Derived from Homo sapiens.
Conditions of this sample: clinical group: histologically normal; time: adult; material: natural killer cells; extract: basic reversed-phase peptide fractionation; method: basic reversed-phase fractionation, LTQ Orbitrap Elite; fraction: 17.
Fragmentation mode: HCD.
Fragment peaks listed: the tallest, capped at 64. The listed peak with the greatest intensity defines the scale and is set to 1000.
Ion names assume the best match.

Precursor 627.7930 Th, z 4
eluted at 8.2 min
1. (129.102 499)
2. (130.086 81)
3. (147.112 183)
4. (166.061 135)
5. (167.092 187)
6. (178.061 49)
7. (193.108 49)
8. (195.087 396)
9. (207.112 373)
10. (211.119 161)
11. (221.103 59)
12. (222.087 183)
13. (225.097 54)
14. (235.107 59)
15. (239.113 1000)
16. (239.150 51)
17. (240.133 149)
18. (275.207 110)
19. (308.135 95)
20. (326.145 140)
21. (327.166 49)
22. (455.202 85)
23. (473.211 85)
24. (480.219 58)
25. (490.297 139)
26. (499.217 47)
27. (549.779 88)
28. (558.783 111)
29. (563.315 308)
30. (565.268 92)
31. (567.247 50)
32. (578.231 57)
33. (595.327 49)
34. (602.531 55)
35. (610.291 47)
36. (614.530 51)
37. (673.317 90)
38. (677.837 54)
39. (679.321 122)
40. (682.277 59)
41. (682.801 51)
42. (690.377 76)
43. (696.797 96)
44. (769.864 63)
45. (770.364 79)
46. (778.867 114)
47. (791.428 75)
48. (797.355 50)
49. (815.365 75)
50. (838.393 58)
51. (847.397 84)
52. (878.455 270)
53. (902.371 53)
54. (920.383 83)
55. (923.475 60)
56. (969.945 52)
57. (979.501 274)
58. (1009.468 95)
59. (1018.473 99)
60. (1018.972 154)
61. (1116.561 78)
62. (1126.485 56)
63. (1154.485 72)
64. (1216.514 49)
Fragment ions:
mz,ion
147.11,y1 +K
275.21,y2 +K
490.30,y4 +SQ
690.38,y6 +AE
791.43,y7 +T
878.46,y8 +S
979.50,y9 +T
1116.56,y10 +H
558.78,y10 2+
677.84,y12 2+ +TH
778.87,y14 2+ +SD
847.40,y15 2+ +H
565.27,y15 3+
969.95,y18 2+ +SSA
1018.47,y19 2+ +P
679.32,y19 3+
602.53,y22 4+ +HSF
239.11,b2 +TH
326.15,b3 +S
473.21,b4 +F
815.37,b8
1154.49,b11 +HSD
696.80,b13 2+ +TH
129.10,y1-H2O
130.09,y1-NH3
549.78,y10-H2O 2+
769.86,y14-H2O 2+
838.39,y15-H2O 2+
1009.47,y19-H2O 2+
221.10,b2-H2O
308.14,b3-H2O
455.20,b4-H2O
797.36,b8-H2O
211.12,a2
1126.49,a11
207.11,int(SF-CO)
225.10,int(HS)
235.11,int(SF)
480.22,int(PSSAH)
567.25,int(PSSAHS)
770.36,y14-H2O 2+ isotope
1018.97,y19 2+ isotope
Leading candidate: THSFPSSAHSDTHHTSTAESQKK
Conf.: near certain, 99%
Molecular formula: C104H158N34O39; Monoisotopic mass: 2507.1425 Da; Error: +0.1 ppm; Bond coverage: 16 of 22; From protein: Rab11 family-interacting protein 1 (RAB11FIP1, Q6WKZ4); Organism: Homo sapiens; Precursor neutral mass: 2507.143 Da